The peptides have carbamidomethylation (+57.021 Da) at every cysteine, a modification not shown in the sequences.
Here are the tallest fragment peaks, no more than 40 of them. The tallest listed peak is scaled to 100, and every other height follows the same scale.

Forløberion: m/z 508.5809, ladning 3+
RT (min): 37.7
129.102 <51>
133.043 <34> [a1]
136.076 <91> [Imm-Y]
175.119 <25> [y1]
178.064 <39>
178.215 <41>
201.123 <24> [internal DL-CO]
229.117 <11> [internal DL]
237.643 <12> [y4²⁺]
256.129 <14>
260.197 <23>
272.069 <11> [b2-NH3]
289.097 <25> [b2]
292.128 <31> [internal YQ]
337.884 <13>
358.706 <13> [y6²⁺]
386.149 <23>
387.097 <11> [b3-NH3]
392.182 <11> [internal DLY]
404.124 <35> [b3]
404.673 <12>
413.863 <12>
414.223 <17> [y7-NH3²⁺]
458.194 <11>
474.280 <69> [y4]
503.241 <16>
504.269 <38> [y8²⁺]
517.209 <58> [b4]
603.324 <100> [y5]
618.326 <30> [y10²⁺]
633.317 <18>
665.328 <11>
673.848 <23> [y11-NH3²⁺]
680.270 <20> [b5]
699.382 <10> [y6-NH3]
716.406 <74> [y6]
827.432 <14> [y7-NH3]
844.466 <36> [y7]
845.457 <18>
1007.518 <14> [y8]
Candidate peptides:
* CQDLYQLEGNKR: 99%
Modified residues: only the fixed ones | Intensity explained: 73% | Backbone bonds with an ion: 8 of 11 | Neutral mass: 1522.721 Da

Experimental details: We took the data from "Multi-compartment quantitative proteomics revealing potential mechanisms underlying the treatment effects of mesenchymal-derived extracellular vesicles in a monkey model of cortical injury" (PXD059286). Organism(s): Macaca mulatta. Sample conditions: material: depleted plasma; health: cortical injury of primary motor cortex; time: 14 days after injury (before second infusion). enzyme=trypsin. Fragmentation by HCD; spectra measured on Orbitrap Fusion Lumos.